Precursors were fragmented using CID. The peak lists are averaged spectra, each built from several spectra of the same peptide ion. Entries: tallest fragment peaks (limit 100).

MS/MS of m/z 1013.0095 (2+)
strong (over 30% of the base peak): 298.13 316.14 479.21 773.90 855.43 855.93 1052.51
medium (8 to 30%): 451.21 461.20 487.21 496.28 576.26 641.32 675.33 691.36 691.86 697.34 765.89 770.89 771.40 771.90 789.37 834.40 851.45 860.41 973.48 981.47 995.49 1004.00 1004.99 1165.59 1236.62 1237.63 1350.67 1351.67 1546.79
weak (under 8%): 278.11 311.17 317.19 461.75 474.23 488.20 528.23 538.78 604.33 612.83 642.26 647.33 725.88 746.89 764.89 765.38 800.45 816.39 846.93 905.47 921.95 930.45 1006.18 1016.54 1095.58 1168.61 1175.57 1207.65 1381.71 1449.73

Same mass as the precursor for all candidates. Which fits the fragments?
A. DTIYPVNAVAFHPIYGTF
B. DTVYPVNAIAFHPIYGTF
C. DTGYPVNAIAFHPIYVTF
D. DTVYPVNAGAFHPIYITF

B, that is, DTVYPVNAIAFHPIYGTF. For the b and y ions, the match counts are 8 for A, 20 for B, 3 for C and 14 for D.

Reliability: near certain
Fragment annotation: 487.21 is y4; 697.34 is y6 +PI; 834.40 is y7 +H; 981.47 is y8 +F; 1052.51 is y9 +A; 1165.59 is y10 +I; 1236.62 is y11 +A; 1350.67 is y12 +N; 1449.73 is y13 +V; 1546.79 is y14 +P; 773.90 is y14²⁺; 855.43 is y15²⁺ +Y; 316.14 is b3 +DTV; 479.21 is b4 +Y; 576.26 is b5 +P; 675.33 is b6 +V; 789.37 is b7 +N; 860.41 is b8 +A; 973.48 is b9 +I; 930.45 is b17²⁺; 816.39 is y7-H2O; 764.89 is y14-H2O²⁺; 765.38 is y14-NH3²⁺; 298.13 is b3-H2O; 461.20 is b4-H2O; 921.95 is b17-NH3²⁺; 451.21 is a4; 647.33 is a6; 1004.00 is precursor-H2O²⁺; 311.17 is int. PVN; 474.23 is int. YPVN; 765.89 is y14-NH3²⁺ isotope; 855.93 is y15²⁺ isotope; 1237.63 is y11 isotope; 1351.67 is y12 isotope